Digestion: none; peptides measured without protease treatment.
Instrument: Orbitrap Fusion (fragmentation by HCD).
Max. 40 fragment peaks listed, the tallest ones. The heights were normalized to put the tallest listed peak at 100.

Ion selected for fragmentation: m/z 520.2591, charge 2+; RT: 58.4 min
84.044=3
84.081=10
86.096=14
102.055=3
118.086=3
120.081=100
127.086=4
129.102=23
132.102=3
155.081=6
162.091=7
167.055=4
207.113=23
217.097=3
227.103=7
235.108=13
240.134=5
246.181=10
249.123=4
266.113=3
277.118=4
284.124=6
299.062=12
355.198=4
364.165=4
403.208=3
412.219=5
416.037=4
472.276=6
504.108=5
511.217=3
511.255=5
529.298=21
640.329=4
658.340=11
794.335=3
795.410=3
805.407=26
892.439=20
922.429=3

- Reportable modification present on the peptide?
  No, none to report.

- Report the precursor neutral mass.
  1038.504 Da [(m/z − 1.00728) × 2].

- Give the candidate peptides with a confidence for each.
    FSFEGPEKV - 0.99

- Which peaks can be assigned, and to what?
  118.086 y1
246.181 y2
472.276 y4
529.298 y5
658.340 y6
805.407 y7
403.208 y7(2+)
892.439 y8
235.108 b2
511.217 b4
794.335 b7
922.429 b8
640.329 y6-18
217.097 b2-18
364.165 b3-18
207.113 a2
511.255 precursor-18(2+)
127.086 int(GP-28)
155.081 int(GP)
227.103 int(PE)
249.123 int(FE-28)
266.113 int(EGP-18)
277.118 int(FE)
284.124 int(EGP)
355.198 int(PEK)
412.219 int(GPEK)
84.044 immonium E-18
84.081 immonium K-17
102.055 immonium E
120.081 immonium F

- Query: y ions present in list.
  y1, y2, y4, y5, y6, y7 and y8.

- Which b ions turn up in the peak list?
  b2, b4, b7 and b8.

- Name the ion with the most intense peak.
  Identity of m/z 120.081: immonium F - the immonium ion of phenylalanine.